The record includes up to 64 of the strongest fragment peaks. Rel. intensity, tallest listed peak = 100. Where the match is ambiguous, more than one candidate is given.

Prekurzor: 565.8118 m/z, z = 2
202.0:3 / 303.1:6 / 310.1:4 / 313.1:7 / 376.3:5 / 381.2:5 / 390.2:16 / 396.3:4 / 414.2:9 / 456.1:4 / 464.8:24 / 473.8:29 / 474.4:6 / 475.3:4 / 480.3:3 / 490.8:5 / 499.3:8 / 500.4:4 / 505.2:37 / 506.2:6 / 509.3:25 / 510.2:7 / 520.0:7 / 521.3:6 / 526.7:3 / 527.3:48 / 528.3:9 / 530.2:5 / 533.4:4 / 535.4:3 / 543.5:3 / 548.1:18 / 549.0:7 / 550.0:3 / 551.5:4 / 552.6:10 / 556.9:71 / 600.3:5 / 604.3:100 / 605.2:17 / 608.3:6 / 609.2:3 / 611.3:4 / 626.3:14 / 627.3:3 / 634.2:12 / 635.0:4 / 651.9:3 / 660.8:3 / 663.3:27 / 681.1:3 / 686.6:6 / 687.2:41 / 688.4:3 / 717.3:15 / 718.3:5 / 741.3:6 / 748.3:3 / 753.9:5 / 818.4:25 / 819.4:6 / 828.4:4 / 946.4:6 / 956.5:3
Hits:
- LAQTLVDSGAR 0.99
Theoretical neutral mass: 1129.6091 Da | Mass error: -0.1 ppm | Share of listed intensity explained: 68% | Bond coverage: 8 of 10 | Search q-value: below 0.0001 | Protein match: Zinc finger protein 618 (ZNF618, Q5T7W0) | Taxon: Homo sapiens | Residues whose order the peaks leave open: L1-A2, G9-A10
Peak labels: 303.1 y3, 390.2 y4, 505.2 y5, 604.3 y6, 717.3 y7, 818.4 y8, 946.4 y9, 473.8 y9^2, 313.1 b3, 414.2 b4, 527.3 b5, 626.3 b6, 741.3 b7, 828.4 b8, 956.5 b10, 464.8 y9-H2O^2, 396.3 b4-H2O, 608.3 b6-H2O, 499.3 a5, 509.3 b5-H2O or y10^2, 556.9 p-H2O^2, 506.2 y5 isotope, 528.3 b5 isotope, 605.2 y6 isotope, 627.3 b6 isotope, 718.3 y7 isotope, 819.4 y8 isotope

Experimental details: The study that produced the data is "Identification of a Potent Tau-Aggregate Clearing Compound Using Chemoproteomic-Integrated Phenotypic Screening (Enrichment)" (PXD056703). Species of origin: Homo sapiens. Conditions of this sample: strain: SH-SY5Y; material: cell lysate; extract: streptavidin enrichment of probe-labelled proteins. Digestion was done with trypsin. Instrument: Orbitrap Fusion Lumos (fragmentation by CID). Low-resolution MS/MS; allow 0.5 m/z on fragment masses.